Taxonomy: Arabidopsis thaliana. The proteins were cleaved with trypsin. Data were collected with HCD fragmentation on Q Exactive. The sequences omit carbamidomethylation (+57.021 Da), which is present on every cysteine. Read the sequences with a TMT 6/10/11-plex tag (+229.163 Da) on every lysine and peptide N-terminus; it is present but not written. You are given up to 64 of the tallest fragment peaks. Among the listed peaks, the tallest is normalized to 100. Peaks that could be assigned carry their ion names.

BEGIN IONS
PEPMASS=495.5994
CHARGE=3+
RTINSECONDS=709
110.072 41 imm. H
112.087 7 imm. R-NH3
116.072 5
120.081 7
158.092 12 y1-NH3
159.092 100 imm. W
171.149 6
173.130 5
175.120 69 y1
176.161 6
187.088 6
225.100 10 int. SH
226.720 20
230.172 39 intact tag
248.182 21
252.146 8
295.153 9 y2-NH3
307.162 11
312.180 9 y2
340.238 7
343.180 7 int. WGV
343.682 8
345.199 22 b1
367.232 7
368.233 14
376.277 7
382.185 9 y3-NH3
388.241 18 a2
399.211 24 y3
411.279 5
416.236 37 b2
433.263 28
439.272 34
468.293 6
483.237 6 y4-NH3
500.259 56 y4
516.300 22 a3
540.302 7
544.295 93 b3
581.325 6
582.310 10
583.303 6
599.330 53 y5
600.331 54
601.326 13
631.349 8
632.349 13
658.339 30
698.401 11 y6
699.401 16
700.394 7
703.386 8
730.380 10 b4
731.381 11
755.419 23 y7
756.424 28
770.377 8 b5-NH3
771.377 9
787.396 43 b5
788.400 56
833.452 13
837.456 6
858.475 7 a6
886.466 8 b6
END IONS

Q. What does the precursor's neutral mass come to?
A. 1483.776 Da [(m/z − 1.00728) × 3].

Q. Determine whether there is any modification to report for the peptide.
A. None to report.

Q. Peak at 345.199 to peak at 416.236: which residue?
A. Gap of 71.037 observed, consistent with residue mass 71.037 for alanine (A).

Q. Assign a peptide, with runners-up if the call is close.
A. DAQWGVVTSHR
Confidence: strong, 90%
Other possibilities: none

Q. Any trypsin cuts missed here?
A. Missed sites: 0.

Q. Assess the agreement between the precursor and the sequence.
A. +2.0 ppm, based on a calculated m/z of 495.5984.

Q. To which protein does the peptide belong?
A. Cytosolic enolase 3 (ENO3, Q9ZW34), residues 405 to 415; number of other genes with the same peptide: 2.

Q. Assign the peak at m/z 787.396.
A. m/z 787.396 is identified as b5, representing the first 5 residues (DAQWG), charge 1+.